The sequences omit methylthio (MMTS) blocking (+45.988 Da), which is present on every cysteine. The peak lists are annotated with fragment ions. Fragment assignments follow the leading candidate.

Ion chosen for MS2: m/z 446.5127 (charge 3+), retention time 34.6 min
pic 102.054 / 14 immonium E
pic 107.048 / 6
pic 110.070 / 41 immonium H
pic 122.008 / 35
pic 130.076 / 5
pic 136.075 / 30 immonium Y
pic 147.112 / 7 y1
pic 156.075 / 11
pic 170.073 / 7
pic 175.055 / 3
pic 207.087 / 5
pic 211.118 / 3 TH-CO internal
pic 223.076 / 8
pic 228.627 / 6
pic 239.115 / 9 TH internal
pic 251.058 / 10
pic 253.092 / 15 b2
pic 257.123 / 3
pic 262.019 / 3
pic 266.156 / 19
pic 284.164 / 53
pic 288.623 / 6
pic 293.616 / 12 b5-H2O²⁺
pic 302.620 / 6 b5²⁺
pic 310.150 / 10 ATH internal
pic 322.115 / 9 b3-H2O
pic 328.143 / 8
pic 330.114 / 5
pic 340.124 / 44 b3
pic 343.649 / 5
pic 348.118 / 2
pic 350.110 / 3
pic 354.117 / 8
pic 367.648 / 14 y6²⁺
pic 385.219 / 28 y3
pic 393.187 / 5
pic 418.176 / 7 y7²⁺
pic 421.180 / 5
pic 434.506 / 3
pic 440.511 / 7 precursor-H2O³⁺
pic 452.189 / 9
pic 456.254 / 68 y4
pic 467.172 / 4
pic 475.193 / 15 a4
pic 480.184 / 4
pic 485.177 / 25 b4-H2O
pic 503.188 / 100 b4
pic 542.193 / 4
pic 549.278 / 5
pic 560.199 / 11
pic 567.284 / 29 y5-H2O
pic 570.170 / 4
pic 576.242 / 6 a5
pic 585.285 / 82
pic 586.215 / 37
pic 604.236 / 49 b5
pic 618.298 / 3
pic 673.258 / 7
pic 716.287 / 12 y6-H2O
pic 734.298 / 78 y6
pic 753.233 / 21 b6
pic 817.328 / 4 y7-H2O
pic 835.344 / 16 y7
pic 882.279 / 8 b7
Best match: HN[+0.9840]SYTCEATHK [very high]
Modifications: deamidation on N2 | Theoretical neutral mass: 1336.5176 Da | Error: -1.0 ppm | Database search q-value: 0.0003 | Neutral mass: 1336.516 Da | Order not fixed by the main ion series: H1-N2, T9-H10

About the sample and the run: Protease for the digest: trypsin. Spectrometer: LTQ Orbitrap Elite.